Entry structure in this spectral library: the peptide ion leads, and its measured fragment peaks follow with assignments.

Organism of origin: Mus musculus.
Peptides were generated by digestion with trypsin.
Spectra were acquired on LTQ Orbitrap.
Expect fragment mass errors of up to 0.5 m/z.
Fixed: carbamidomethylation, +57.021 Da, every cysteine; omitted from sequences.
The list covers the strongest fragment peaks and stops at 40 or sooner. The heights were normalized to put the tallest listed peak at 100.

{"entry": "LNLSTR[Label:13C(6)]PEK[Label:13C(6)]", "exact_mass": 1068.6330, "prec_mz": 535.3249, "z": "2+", "mz_array": [228.09, 379.37, 412.94, 417.58, 421.71, 449.00, 453.68, 462.39, 463.15, 470.08, 478.77, 479.52, 484.20, 489.76, 490.58, 499.03, 500.00, 510.68, 511.57, 516.67, 517.55, 522.78, 523.69, 525.77, 526.65, 642.51, 690.56, 691.39, 711.55, 728.67, 729.45, 730.47, 824.73, 841.39, 842.56, 843.60, 917.47, 935.61, 967.31, 969.64], "intensity_array": [12, 7, 5, 3, 14, 7, 3, 7, 25, 4, 14, 4, 8, 5, 7, 100, 6, 3, 4, 11, 23, 4, 3, 23, 66, 11, 3, 9, 3, 7, 33, 5, 3, 3, 25, 4, 6, 4, 3, 4], "assignment": ["b2", "y3", "", "", "y7 2+", "", "", "", "", "", "y8 2+", "", "", "", "", "", "", "", "", "", "", "", "", "", "prec-H2O 2+", "y5", "", "b6", "y6-H2O", "", "y6", "y6 iso1", "", "", "y7", "y7 iso1", "b8", "", "", ""]}
Confidence: 99%

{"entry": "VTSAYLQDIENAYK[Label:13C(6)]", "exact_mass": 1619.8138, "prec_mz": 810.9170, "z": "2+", "mz_array": [411.44, 439.25, 501.33, 510.16, 538.23, 558.27, 599.41, 609.26, 617.21, 629.16, 630.35, 635.20, 637.38, 655.34, 660.18, 671.50, 701.68, 710.55, 715.68, 743.44, 751.54, 763.28, 767.33, 784.22, 789.00, 792.26, 793.13, 794.47, 801.42, 858.47, 969.30, 982.61, 986.46, 1046.48, 1098.79, 1099.53, 1242.82, 1262.52, 1420.56, 1468.59], "intensity_array": [20, 53, 22, 16, 54, 13, 16, 15, 29, 25, 21, 17, 45, 36, 27, 14, 19, 19, 14, 20, 29, 13, 20, 14, 99, 41, 100, 58, 65, 44, 17, 84, 55, 13, 21, 48, 14, 35, 13, 33], "assignment": ["", "", "y4", "", "", "", "", "", "b6-H2O", "", "y5", "b6", "", "", "", "", "", "", "", "y6", "", "b7", "", "", "", "", "", "", "prec-H2O 2+", "y7", "", "", "y8", "", "", "y9", "", "y10", "", "b13"]}
Confidence: 99%